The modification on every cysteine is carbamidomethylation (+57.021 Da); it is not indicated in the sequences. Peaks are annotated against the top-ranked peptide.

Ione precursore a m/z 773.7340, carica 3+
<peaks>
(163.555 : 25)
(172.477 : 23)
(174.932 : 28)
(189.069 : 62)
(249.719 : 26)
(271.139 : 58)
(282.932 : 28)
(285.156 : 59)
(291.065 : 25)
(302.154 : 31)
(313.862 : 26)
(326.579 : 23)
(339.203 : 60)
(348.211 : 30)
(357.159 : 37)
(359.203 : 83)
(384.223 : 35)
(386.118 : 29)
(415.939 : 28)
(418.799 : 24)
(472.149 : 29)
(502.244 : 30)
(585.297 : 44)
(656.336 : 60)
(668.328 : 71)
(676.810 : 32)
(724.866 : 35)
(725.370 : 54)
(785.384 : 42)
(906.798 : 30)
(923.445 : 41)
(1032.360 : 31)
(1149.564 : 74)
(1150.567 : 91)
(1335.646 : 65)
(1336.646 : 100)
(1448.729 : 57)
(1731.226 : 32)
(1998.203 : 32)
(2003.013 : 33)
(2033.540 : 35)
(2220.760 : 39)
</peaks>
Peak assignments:
359.203: y3
585.297: y5
656.336: y6
785.384: y7
1149.564: y11
1335.646: y12
668.328: y12++
1448.729: y13
724.866: y13++
189.069: b2
302.154: b3
271.139: int. GNV
285.156: int. LGN
384.223: int. VLGN
725.370: y13++ isotope
1150.567: y11 isotope
1336.646: y12 isotope
Ranking:
* MGLSVLGNVIWGGLHEAPEPSR (confidence 90%)
PTMs: none
Mass error: -1.7 ppm
Explained intensity: 57%
Bonds covered: 9 of 21
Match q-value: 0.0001
Organism: Sparus aurata
Measured neutral mass: 2318.180 Da
Order not shown by the fragments: M1-G2, S4-V9, G12-H15, P18-E19, P20-R22

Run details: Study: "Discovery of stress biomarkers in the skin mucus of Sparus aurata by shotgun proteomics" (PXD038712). Taxon: Sparus aurata. Recorded for this sample: material: skin mucus; treatment: hypoxia. The proteins underwent trypsin digestion. The mass spectrometer was Q Exactive.